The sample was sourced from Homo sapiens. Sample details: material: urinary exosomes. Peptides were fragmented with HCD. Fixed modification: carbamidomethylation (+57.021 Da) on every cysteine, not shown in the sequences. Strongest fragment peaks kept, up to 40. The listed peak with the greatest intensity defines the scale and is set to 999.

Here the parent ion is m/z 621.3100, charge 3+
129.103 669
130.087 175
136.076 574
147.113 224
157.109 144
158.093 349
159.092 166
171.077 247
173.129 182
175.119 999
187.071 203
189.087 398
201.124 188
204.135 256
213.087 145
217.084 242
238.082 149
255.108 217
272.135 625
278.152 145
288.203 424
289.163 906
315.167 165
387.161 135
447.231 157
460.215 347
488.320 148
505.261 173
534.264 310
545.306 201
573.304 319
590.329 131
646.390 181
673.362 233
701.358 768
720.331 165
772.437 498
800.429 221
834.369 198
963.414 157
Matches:
- RDSTIQVVENGESSQGR: good, 90%
Modified residues: none
Formula: C73H124N26O31
Calculated mass: 1860.8926 Da
Precursor mass error: +8.4 ppm
Intensity explained: 58%
Protein match: Uromodulin (UMOD, P07911)
Residues: 531-547
Organism: Homo sapiens
Measured neutral mass: 1860.908 Da
Order not shown by the fragments: R1-D2, S3-T4, G11-E12, S14-G16
Peaks accounted for: 175.119 is y1; 447.231 is y4; 534.264 is y5; 720.331 is y7; 834.369 is y8; 963.414 is y9; 272.135 is b2; 460.215 is b4; 573.304 is b5; 701.358 is b6; 800.429 is b7; 157.109 is y1-H2O; 158.093 is y1-NH3; 255.108 is b2-NH3; 545.306 is a5; 673.362 is a6; 772.437 is a7; 171.077 is ST-H2O internal; 187.071 is GE internal; 189.087 is ST internal; 217.084 is ES internal